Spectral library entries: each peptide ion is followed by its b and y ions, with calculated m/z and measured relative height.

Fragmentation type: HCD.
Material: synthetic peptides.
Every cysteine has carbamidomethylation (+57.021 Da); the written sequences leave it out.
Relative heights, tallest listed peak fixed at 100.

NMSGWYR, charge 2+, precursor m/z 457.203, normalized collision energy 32
175.119 <24> (y1)
246.091 <11> (b2)
333.123 <2> (b3)
338.182 <13> (y2)
524.262 <6> (y3)
581.283 <39> (y4)
668.315 <100> (y5)
799.356 <5> (y6)

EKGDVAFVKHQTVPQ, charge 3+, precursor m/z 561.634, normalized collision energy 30
147.076 <13> (y1)
244.129 <100> (y2)
258.145 <1> (b2)
300.653 <1> (b6^2)
315.166 <1> (b3)
343.198 <1> (y3)
430.193 <2> (b4)
468.767 <1> (y8^2)
529.262 <1> (b5)
542.301 <1> (y9^2)
556.298 <2> (b10^2)
572.304 <1> (y5)
577.819 <1> (y10^2)
600.299 <1> (b6)
620.328 <1> (b11^2)
627.354 <1> (y11^2)
670.852 <3> (b12^2)
684.867 <1> (y12^2)
709.363 <1> (y6)
713.378 <2> (y13^2)
720.386 <10> (b13^2)
747.367 <1> (b7)
768.912 <1> (b14^2)
777.425 <1> (y14^2)
837.458 <1> (y7)
846.436 <1> (b8)
936.526 <1> (y8)
974.531 <1> (b9)
1111.589 <1> (b10)
1154.632 <1> (y10)

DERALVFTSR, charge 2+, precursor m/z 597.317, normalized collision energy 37
175.119 <17> (y1)
245.077 <6> (b2)
262.151 <3> (y2)
293.153 <1> (b5^2)
342.687 <1> (b6^2)
363.199 <4> (y3)
401.178 <5> (b3)
472.215 <2> (b4)
475.283 <21> (y8^2)
510.261 <14> (b9^2)
510.267 <14> (y4)
539.804 <100> (y9^2)
585.299 <6> (b5)
609.336 <14> (y5)
684.367 <11> (b6)
722.420 <11> (y6)
793.457 <19> (y7)
831.436 <6> (b7)
1019.516 <2> (b9)

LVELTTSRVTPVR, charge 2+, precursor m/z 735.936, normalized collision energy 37
175.119 <100> (y1)
213.160 <52> (b2)
342.202 <35> (b3)
371.240 <17> (y3)
472.288 <8> (y4)
565.338 <36> (y10^2)
571.356 <10> (y5)
1016.585 <7> (y9)
1100.631 <15> (b10)
1296.752 <15> (b12)

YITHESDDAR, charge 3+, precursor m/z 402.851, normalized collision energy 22
175.119 <2> (y1)
246.156 <7> (y2)
258.134 <1> (b4^2)
277.155 <5> (b2)
322.656 <2> (b5^2)
361.183 <4> (y3)
415.175 <21> (y7^2)
465.699 <100> (y8^2)
476.210 <3> (y4)
522.241 <44> (y9^2)
563.242 <9> (y5)
692.285 <15> (y6)
829.344 <1> (y7)

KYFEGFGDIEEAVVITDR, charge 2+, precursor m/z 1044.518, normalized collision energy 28
175.119 <43> (y1)
391.194 <55> (y3)
439.234 <25> (b3)
504.278 <24> (y4)
568.277 <24> (b4)
603.346 <69> (y5)
702.414 <19> (y6)
772.366 <22> (b6)
825.404 <19> (y15^2)
829.388 <13> (b7)
898.939 <16> (y16^2)
902.494 <14> (y8)
944.415 <40> (b8)
1031.537 <63> (y9)
1144.621 <75> (y10)
1186.542 <20> (b10)
1316.669 <99> (y12)
1463.738 <19> (y13)
1485.690 <39> (b13)
1520.759 <100> (y14)
1649.802 <23> (y15)
1796.870 <38> (y16)

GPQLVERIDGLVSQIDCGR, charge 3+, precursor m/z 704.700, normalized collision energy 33
155.081 <12> (b2)
175.119 <8> (y1)
232.140 <4> (y2)
283.140 <16> (b3)
390.722 <2> (b7^2)
392.171 <48> (y3)
396.224 <10> (b4)
418.190 <2> (y7^2)
447.264 <1> (b8^2)
495.293 <4> (b5)
504.777 <5> (b9^2)
507.198 <38> (y4)
533.288 <9> (b10^2)
589.830 <6> (b11^2)
620.282 <46> (y5)
639.364 <1> (b12^2)
744.883 <8> (y13^2)
748.341 <25> (y6)
780.436 <7> (b7)
809.404 <28> (y14^2)
835.373 <100> (y7)
858.939 <56> (y15^2)
893.520 <2> (b8)
915.481 <56> (y16^2)
934.441 <29> (y8)
969.491 <2> (b18^2)
979.510 <26> (y17^2)
1008.547 <14> (b9)
1047.525 <2> (y9)
1065.569 <22> (b10)
1104.547 <14> (y10)
1178.653 <29> (b11)
1219.574 <3> (y11)
1277.721 <10> (b12)
1364.753 <2> (b13)

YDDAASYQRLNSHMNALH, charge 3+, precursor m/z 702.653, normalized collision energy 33
156.077 <100> (y1)
269.161 <13> (y2)
279.098 <23> (b2)
340.198 <5> (y3)
394.124 <34> (b3)
454.241 <8> (y4)
465.162 <5> (b4)
585.281 <7> (y5)
660.833 <2> (y11^2)
722.340 <4> (y6)
742.365 <5> (y12^2)
761.339 <3> (b13^2)
785.881 <13> (y13^2)
809.372 <3> (y7)
821.399 <17> (y14^2)
856.918 <6> (y15^2)
883.881 <5> (b15^2)
914.431 <10> (y16^2)
919.400 <3> (b16^2)
923.415 <2> (y8)
971.945 <11> (y17^2)
1036.499 <2> (y9)

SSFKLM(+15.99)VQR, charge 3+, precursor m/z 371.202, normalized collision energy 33
175.071 <27> (b2)
175.119 <60> (y1)
275.144 <1> (y4^2)
303.178 <32> (y2)
331.686 <2> (y5^2)
395.734 <61> (y6^2)
402.246 <53> (y3)
469.268 <21> (y7^2)
512.784 <7> (y8^2)
549.281 <50> (y4)
563.319 <3> (b5)
662.365 <100> (y5)
790.460 <19> (y6)

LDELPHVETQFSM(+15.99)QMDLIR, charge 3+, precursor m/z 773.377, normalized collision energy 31
175.119 <78> (y1)
229.118 <90> (b2)
288.203 <30> (y2)
358.161 <95> (b3)
401.287 <48> (y3)
461.728 <20> (y7^2)
471.245 <9> (b4)
505.244 <24> (y8^2)
516.314 <61> (y4)
517.761 <8> (b9^2)
578.778 <9> (y9^2)
647.354 <91> (y5)
693.331 <7> (y11^2)
705.357 <26> (b6)
775.413 <100> (y6)
804.425 <34> (b7)
922.448 <55> (y7)
924.443 <52> (y15^2)
933.468 <29> (b8)
1009.481 <79> (y8)
1034.515 <29> (b9)
1103.019 <18> (y18^2)
1156.549 <37> (y9)
1162.574 <60> (b10)
1309.642 <12> (b11)

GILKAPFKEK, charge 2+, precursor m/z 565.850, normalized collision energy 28
147.113 <19> (y1)
171.113 <24> (b2)
276.155 <17> (y2)
284.197 <15> (b3)
404.250 <6> (y3)
412.292 <7> (b4)
424.255 <23> (y7^2)
428.276 <1> (b8^2)
480.797 <62> (y8^2)
483.329 <39> (b5)
492.797 <8> (b9^2)
537.340 <3> (y9^2)
551.319 <4> (y4)
580.382 <1> (b6)
648.372 <68> (y5)
719.409 <100> (y6)
727.450 <6> (b7)
847.504 <56> (y7)
855.545 <8> (b8)
960.588 <29> (y8)
984.588 <14> (b9)

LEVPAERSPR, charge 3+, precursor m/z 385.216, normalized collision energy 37
175.119 <18> (y1)
180.106 <1> (y3^2)
243.134 <26> (b2)
258.156 <15> (y4^2)
272.172 <8> (y2)
322.677 <2> (y5^2)
358.196 <7> (y6^2)
359.204 <11> (y3)
406.722 <100> (y7^2)
456.257 <50> (y8^2)
515.305 <3> (y4)
520.778 <21> (y9^2)
639.335 <1> (b6)
644.347 <2> (y5)
715.385 <4> (y6)
812.437 <10> (y7)